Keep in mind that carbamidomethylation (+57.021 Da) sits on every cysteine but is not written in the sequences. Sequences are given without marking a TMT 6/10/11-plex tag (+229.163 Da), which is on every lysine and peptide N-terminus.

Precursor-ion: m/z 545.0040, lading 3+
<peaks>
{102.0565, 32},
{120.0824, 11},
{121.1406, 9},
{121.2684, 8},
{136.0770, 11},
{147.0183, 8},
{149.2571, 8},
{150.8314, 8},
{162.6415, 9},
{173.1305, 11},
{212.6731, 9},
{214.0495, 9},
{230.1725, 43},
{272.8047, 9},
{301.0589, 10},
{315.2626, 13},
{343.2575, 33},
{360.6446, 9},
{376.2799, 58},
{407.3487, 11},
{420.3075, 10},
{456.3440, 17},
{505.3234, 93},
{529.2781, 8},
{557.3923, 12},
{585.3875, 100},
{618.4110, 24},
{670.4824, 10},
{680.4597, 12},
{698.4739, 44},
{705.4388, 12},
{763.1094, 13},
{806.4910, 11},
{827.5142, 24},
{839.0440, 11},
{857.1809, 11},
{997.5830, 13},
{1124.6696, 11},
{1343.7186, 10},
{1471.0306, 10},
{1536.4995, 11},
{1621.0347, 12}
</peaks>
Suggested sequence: ILELETSLEK 99%
Molecular formula: C68[13C]8H131N13[15N]2O23
Theoretical neutral mass: 1631.9751 Da
Mass error: +9.2 ppm
Explained intensity: 69%
From protein: Golgin subfamily A member 4 (Golga4, Q91VW5)
Position in protein: 589-598
Order taken from the database: none
Peaks accounted for: {"b3": 585.3875, "y2": 505.3234, "y1": 376.2799, "b4": 698.4739, "intact tag": 230.1725, "b1": 343.2575, "immonium E": 102.0565, "b5": 827.5142, "y3": 618.4110, "b2": 456.3440, "a1": 315.2626, "b7-H2O": 997.5830, "y4": 705.4388, "b4-H2O": 680.4597, "a3": 557.3923, "y5": 806.4910, "a4": 670.4824}

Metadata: Experimental condition: organism: Mus musculus; material: skin; treatment: vehicle (propylene glycol, ethanol, water); time: 1 week; fraction: 4. Proteins were subjected to digestion with trypsin. These are HCD spectra acquired on Q Exactive.